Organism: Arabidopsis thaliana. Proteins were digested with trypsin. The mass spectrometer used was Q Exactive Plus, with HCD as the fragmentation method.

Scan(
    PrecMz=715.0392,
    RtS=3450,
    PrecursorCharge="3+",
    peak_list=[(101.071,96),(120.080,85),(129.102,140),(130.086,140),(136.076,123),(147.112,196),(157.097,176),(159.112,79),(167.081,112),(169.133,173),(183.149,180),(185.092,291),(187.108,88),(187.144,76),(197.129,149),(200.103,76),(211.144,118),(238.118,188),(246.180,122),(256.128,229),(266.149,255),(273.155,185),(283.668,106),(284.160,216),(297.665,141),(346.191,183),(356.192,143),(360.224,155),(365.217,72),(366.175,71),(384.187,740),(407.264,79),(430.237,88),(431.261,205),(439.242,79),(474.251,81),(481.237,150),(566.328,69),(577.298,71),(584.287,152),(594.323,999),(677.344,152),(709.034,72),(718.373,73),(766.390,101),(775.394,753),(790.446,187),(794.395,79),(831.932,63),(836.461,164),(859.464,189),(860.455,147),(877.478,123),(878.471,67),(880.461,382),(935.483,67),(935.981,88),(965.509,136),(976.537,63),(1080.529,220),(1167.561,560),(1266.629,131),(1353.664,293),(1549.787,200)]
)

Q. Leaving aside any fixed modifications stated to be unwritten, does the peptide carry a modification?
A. Reportable modification: yes; a diglycine remnant of ubiquitin on K14.

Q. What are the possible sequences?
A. PSAQPLPVSVSDEK[+114.0429]YANVK 99%

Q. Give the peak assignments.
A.
y1	147.112
y2	246.180
y3	360.224
y4	431.261
y5++	297.665
y6	836.461
y7	965.509
y8	1080.529
y9	1167.561
y9++	584.287
y10	1266.629
y11	1353.664
y14++	831.932
y15++	880.461
b2	185.092
b3	256.128
b4	384.187
b5	481.237
b6	594.323
b8	790.446
b9	877.478
b10	976.537
b14	1549.787
b14++	775.394
y1-H2O	129.102
y1-NH3	130.086
y7-H2O++	474.251
y16-H2O++	935.483
y16-NH3++	935.981
b2-H2O	167.081
b3-H2O	238.118
b4-H2O	366.175
b6-NH3	577.298
b9-H2O	859.464
b9-NH3	860.455
b14-H2O++	766.390
a2	157.097
a4	356.192
a6	566.328
precursor-H2O+++	709.034
int. VS-CO	159.112
int. PV-CO	169.133
int. PL-CO	183.149
int. VS	187.108
int. PV	197.129
int. AQ	200.103
int. PL	211.144
int. PVS-H2O	266.149
int. PVS	284.160
int. PLPV	407.264
immonium Q	101.071
immonium Y	136.076

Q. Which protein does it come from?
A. Methionine aminotransferase BCAT4 (BCAT4, Q9LE06), residues 3 to 21.

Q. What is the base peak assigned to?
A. That peak, m/z 594.323, is b6: the first 6 residues (PSAQPL), charge 1+.

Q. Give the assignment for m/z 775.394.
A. m/z 775.394 is assigned as b14++, that is, the first 14 residues (PSAQPLPVSVSDEK), charge 2+.